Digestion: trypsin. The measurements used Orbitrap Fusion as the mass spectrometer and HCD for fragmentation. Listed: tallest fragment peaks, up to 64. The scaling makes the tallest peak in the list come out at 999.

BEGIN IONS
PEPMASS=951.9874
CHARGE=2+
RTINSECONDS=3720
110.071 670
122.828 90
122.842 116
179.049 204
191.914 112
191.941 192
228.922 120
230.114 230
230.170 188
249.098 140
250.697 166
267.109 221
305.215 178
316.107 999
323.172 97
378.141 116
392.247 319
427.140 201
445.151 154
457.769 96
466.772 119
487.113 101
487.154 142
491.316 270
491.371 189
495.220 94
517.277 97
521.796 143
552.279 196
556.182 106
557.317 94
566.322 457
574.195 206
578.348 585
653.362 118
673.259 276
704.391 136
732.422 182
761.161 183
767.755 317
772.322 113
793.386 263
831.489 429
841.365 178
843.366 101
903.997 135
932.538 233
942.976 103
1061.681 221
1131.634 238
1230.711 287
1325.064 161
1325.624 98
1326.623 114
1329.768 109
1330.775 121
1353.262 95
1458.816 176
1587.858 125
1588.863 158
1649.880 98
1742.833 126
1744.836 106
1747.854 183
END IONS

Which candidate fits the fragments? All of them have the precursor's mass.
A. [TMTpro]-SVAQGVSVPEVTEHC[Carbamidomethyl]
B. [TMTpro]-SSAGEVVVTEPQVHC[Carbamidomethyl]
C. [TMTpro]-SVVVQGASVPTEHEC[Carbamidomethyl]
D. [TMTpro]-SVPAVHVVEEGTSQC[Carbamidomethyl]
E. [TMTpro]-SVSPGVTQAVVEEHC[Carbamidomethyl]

Candidate E, [TMTpro]-SVSPGVTQAVVEEHC[Carbamidomethyl].

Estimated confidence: 0.99
Peak labels: imm H = 110.071; y1 = 179.049; int(TQ) = 230.114; int(EH-18) = 249.098; int(EH) = 267.109; intact tag = 305.215; y2 = 316.107; b1 = 392.247; y3-18 = 427.140; y3 = 445.151; b2 = 491.316; int(VEEH) = 495.220; y4-18 = 556.182; y4 = 574.195; b3 = 578.348; y5 = 673.259; b5 = 732.422; b6 = 831.489; y7 = 843.366; b7 = 932.538; precursor-18^2 = 942.976; b9 = 1131.634; b10 = 1230.711; y12 = 1325.624; y12 iso1 = 1326.623; b11 = 1329.768; b11 iso1 = 1330.775; b12 = 1458.816; b13 = 1587.858; b13 iso1 = 1588.863